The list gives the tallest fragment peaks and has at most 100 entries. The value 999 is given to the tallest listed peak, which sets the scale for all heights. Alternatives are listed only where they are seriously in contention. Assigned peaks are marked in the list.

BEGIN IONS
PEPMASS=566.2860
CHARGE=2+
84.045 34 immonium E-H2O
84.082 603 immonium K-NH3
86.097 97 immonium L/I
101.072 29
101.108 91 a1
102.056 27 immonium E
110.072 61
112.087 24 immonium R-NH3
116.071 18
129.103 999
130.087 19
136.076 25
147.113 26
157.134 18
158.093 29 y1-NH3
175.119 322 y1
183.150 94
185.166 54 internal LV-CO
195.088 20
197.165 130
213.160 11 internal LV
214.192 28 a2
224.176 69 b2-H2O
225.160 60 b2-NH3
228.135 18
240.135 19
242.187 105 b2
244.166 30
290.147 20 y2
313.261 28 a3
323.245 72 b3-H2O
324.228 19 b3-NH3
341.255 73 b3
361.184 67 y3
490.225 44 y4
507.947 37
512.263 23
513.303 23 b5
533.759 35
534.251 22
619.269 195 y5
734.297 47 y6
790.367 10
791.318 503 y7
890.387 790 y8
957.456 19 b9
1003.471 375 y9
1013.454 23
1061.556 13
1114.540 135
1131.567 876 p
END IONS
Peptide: KLVGDEEADR
Estimated confidence: 0.99
Precursor error: +0.6 ppm
Bond coverage: 9 of 9
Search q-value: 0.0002
Taxon: Sordaria macrospora
Residues whose order the peaks leave open: none

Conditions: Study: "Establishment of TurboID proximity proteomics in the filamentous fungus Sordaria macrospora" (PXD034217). The biological material was derived from Sordaria macrospora. The sample: material: mycelium; medium: Sordaria Westergaard's medium with 50 nM biotin and 40 mg/L arginine; time: 4 days growth; treatment: biotin boost 10 µM, 30 min; extract: biotin affinity purification (Strep-Tactin). Digestion of the proteins employed trypsin. Instrument | Q Exactive HF. Peaks come from MaxQuant's processed lists, in which most multiply charged fragments are given as 1+.